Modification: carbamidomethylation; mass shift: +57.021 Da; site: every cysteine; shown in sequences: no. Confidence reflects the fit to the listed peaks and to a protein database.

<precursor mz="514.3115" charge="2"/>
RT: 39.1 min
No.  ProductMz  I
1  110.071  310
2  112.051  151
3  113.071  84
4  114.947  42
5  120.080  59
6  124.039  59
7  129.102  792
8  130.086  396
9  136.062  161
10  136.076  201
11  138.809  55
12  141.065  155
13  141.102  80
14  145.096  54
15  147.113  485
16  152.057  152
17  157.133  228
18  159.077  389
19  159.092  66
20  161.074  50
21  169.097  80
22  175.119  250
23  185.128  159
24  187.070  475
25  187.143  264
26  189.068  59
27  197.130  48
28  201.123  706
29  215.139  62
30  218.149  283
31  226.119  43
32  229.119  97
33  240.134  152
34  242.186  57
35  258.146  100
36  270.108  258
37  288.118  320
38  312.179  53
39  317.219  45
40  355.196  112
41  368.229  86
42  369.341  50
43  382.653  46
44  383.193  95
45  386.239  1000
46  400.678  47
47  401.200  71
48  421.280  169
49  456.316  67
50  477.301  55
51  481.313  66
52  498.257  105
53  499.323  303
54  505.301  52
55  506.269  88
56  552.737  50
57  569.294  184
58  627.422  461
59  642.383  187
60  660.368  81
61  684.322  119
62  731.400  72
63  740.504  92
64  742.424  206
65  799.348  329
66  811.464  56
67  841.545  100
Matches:
- GETIKIPAAK (99%)
PTMs: none | Molecular formula: C46H82N12O14 | Calculated monoisotopic mass: 1026.6073 Da | Mass error: +1.1 ppm | Explained intensity: 64% | Bonds covered: 7 of 9 | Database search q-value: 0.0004 | From protein: Histone-like bacterial DNA-binding protein (hupB, Q1LE15) | Protein positions: 66-75 | Taxon: Cupriavidus metallidurans | Peptide ends: one end was not made by the enzyme | Residues the ladder does not order: G1-E2, P7-A8
Ions assigned: y(1)-H2O+ (129.102), y(1)-NH3+ (130.086), int PA-CO (141.102), y(1)+ (147.113), a(2)+ (159.077), int PA (169.097), b(2)+ (187.070), int TI-CO (187.143), int TI-H2O (197.130), y(2)-NH3+ (201.123), int TI (215.139), y(2)+ (218.149), int PAA (240.134), int IK (242.186), b(3)-H2O+ (270.108), b(3)+ (288.118), y(4)-H2O+ (368.229), b(4)-H2O+ (383.193), y(4)+ (386.239), b(4)+ (401.200), y(8)++ (421.280), int TIKI (456.316), y(5)+ (499.323), precursor-H2O++ (505.301), y(6)+ (627.422), b(6)+ (642.383), y(7)+ (740.504), y(8)+ (841.545)

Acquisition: In terms of species, the sample is from Cupriavidus metallidurans CH34. Recorded for this sample: medium: Tris-buffered mineral salt medium with sodium gluconate. Digestion enzyme: trypsin. The instrument was Orbitrap Exploris 480, and the fragmentation method was HCD.